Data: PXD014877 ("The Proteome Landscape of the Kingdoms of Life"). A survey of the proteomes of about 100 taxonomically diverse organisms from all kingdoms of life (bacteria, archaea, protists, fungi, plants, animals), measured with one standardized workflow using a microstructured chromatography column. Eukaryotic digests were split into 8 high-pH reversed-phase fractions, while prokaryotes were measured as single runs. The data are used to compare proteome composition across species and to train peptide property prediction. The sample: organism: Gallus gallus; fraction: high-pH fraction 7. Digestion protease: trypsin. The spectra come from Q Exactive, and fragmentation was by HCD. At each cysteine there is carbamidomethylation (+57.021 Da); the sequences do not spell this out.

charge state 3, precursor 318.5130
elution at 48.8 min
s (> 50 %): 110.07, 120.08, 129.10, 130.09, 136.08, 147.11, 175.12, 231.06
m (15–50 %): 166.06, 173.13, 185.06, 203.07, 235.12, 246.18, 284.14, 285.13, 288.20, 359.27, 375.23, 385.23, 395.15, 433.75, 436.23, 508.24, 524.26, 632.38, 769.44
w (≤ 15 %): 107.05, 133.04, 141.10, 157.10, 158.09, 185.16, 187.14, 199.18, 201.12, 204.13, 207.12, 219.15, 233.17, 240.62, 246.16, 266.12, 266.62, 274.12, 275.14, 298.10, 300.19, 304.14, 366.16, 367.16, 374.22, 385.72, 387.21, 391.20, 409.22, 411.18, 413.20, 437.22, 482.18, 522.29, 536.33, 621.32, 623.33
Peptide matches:
1. SPHCLLVK | 0.99
Chemical formula: C42H72N12O11S | Calculated monoisotopic mass: 952.5164 Da | Intensity explained: 37% | Cleavages seen: 7 of 7 | Precursor neutral mass: 952.517 Da | Residues whose order the peaks leave open: none
Identified fragments:
110.07 → immonium H
129.10 → y1-18
130.09 → y1-17
133.04 → immonium C(cam)
147.11 → y1
157.10 → a2
246.18 → y2
304.14 → b3-18
359.27 → y3
387.21 → internal CLL
395.15 → internal PHC
411.18 → internal HCL
433.75 → y7^2+
482.18 → b4
508.24 → internal PHCL
524.26 → internal HCLL
621.32 → internal PHCLL
632.38 → y5
769.44 → y6